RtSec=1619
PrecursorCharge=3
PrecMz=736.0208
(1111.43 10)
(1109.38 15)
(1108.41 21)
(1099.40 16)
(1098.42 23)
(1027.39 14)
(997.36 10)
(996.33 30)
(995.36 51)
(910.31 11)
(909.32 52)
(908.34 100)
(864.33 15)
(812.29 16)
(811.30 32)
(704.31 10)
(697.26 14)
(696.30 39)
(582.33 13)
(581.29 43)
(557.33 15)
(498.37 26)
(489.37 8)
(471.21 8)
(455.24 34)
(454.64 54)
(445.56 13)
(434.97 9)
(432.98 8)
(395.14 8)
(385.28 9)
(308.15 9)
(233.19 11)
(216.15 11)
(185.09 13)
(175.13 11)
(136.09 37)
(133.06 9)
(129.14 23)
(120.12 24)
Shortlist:
- SKVEIFC[+57.0215]YALSPDDGTTFR (99%)
Modifications: carbamidomethylation on C7
Formula: C98H148N24O32S
Monoisotopic mass: 2205.0412 Da
Precursor mass error: -0.3 ppm
Explained intensity: 80%
Backbone bonds with an ion: 12 of 18
Protein: UDP-N-acetylglucosamine--peptide N-acetylglucosaminyltransferase 110 kDa subunit (sxc, Q7KJA9)
What each peak is: y1 175.13; y5 581.29; y6 696.30; y7 811.30; y8 908.34; y8 2+ 454.64; y9 995.36; y9 2+ 498.37; y10 1108.41; b2 216.15; b5 557.33; b6 704.31; b7 864.33; b7 2+ 432.98; b8 1027.39; b9 1098.42; y9-H2O 2+ 489.37; imm(F) 120.12; imm(Y) 136.09; y5 iso1 582.33; y6 iso1 697.26; y7 iso1 812.29; y8 iso1 909.32; y9 iso1 996.33; b9 iso1 1099.40; y10 iso1 1109.38

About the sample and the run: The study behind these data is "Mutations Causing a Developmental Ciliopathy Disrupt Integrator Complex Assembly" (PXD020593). The study's record names Drosophila melanogaster and Homo sapiens. Sample details: strain: S2. Proteolysis: trypsin. What were the spectra measured on? Orbitrap Fusion. Fragment masses are of low resolution, good to about 0.5 m/z.